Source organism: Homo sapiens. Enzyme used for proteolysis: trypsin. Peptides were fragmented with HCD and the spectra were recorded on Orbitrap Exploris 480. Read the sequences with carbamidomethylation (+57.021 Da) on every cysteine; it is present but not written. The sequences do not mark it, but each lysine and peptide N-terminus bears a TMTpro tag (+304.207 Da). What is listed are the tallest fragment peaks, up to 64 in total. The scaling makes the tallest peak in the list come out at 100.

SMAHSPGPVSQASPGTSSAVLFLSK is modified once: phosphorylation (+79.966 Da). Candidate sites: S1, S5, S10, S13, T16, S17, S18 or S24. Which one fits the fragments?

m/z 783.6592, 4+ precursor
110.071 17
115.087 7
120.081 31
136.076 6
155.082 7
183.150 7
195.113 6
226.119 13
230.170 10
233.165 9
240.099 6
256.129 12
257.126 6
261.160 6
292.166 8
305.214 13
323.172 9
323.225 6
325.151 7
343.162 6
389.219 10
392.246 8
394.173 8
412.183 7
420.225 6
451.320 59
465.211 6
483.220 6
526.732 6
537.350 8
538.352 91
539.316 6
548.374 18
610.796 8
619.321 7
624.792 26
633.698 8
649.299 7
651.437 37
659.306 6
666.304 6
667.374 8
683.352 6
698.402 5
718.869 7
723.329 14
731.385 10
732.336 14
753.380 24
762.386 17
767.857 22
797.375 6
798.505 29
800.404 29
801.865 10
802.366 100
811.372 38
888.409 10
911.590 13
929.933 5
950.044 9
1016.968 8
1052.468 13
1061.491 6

b1 at 392.246 and b4 at 731.385 can be explained by S5 but not by S1. When tested against b7^2+ at 526.732 and b9^2+ at 624.792, the placement at S5 holds and the placement at S10 does not. The ion evidence from b9^2+ at 624.792, b11^2+ at 732.336 and b12^2+ at 767.857 matches a modified S5 and not a modification on S13. Site assignment: S5 (SMAHS[Phospho]PGPVSQASPGTSSAVLFLSK).

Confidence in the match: firm, 99%
Fragment ions: 451.32 -> y1, 538.35 -> y2, 651.44 -> y3, 798.51 -> y4, 911.59 -> y5, 392.25 -> b1, 731.39 -> b4, 526.73 -> b7^2+, 624.79 -> b9^2+, 732.34 -> b11^2+, 767.86 -> b12^2+, 811.37 -> b13^2+, 888.41 -> b15^2+, 1061.49 -> b19^2+, 800.40 -> b5-98, 619.32 -> b10-98^2+, 659.31 -> b10-18^2+, 683.35 -> b11-98^2+, 723.33 -> b11-18^2+, 718.87 -> b12-98^2+, 762.39 -> b13-98^2+, 802.37 -> b13-18^2+, 929.93 -> b16-18^2+, 1016.97 -> b18-18^2+, 155.08 -> PG internal, 233.17 -> LF-28 internal, 256.13 -> ASP internal, 261.16 -> LF internal, 343.16 -> SPGT internal, 110.07 -> imm H, 120.08 -> imm F, 305.21 -> whole tag